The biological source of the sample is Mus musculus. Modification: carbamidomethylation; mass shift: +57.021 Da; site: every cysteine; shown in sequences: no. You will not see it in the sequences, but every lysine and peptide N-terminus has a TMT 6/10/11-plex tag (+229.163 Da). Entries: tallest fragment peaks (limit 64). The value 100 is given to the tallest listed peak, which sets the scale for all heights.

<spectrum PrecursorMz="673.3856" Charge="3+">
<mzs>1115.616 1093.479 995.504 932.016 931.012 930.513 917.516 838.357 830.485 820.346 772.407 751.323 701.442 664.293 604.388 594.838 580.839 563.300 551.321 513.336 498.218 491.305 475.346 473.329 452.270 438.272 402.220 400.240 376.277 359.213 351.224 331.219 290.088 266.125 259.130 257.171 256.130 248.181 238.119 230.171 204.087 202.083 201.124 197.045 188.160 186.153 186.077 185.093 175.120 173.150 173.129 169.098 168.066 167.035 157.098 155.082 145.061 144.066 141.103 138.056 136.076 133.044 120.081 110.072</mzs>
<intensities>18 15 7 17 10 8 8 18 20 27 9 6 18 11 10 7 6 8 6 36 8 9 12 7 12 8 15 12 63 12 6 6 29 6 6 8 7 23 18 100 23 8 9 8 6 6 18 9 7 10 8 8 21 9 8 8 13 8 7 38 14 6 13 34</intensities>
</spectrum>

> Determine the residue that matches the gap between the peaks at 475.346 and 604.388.
gap=129.042; residue=glutamate (E); residue mass=129.043

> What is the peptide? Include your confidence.
GN(+0.98)GSKPTSPEEVK [99%]

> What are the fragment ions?
230.171: cleaved tag | 376.277: y1 | 402.220: b2 | 452.270: b5++ | 475.346: y2 | 551.321: b7++ | 594.838: b8++ | 604.388: y3 | 772.407: b11++ | 830.485: y5 | 917.516: y6 | 1115.616: y8

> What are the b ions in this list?
b2, b5, b7, b8 and b11.

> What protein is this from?
Collagen alpha-1(XIV) chain (Col14a1, Q80X19), residues 137 to 149.

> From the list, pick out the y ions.
y1, y2, y3, y5, y6 and y8.

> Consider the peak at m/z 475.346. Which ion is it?
mz=475.346; ion=y2; description=the last 2 residues (VK), charge 1+